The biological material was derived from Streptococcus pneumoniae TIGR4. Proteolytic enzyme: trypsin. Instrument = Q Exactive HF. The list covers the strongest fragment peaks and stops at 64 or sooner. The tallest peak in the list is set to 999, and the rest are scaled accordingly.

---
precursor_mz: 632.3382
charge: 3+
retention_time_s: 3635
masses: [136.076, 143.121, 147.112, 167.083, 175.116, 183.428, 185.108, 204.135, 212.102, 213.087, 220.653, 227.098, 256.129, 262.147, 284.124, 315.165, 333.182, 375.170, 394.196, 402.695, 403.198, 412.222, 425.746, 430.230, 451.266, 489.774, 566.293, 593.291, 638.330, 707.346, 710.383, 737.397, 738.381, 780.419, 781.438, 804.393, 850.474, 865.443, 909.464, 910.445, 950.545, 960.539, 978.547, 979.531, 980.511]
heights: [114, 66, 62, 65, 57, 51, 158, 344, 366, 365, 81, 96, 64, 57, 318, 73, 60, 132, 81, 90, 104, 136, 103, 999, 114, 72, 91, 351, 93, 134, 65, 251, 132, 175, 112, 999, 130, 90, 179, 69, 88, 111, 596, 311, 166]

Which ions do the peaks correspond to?
147.112 → y1 +K
204.135 → y2 +G
333.182 → y3 +E
430.230 → y4 +P
593.291 → y5 +Y
707.346 → y6 +N
804.393 → y7 +P
402.695 → y7++
638.330 → b6
737.397 → b7 +V
850.474 → b8 +L
425.746 → b8++
978.547 → b10 +AG
489.774 → b10++
315.165 → y3-H2O
412.222 → y4-H2O
960.539 → b10-H2O
950.545 → a10
212.102 → int(PN)
284.124 → int(PEG)
375.170 → int(PNY)
136.076 → imm. Y

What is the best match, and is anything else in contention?
KGHEVSVLAGIPNYPEGK - firm, 99%